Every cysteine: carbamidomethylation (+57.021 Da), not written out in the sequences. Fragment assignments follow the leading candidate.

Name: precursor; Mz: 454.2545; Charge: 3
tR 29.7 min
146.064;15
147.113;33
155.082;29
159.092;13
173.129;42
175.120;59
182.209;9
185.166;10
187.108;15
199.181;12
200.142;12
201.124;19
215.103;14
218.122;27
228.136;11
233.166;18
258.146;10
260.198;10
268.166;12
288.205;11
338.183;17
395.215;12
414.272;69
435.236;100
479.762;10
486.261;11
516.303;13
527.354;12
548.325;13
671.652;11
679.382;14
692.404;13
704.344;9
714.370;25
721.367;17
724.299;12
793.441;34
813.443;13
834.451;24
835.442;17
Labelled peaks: 175.12 is y1 +R, 338.18 is y2 +Y, 435.24 is y3 +P, 218.12 is y3^2, 548.33 is y4 +L, 486.26 is b4, 714.37 is b6 +ID, 813.44 is b7 +V
Possible sequences:
- KLEDIDVLPYR, probability 0.99
Mods: none; Formula: C62H101N15O19; Calculated monoisotopic mass: 1359.7398 Da; Precursor neutral mass: 1359.742 Da

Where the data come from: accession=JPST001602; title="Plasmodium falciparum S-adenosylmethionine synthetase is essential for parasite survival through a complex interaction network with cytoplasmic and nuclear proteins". The sample: organism: Plasmodium falciparum; strain: NF54; extract: streptavidin pull-down of biotinylated proteins; method: nanoLC-MS/MS Orbitrap Exploris 480 DDA positive mode. Cleaved with trypsin. Fragmentation = HCD.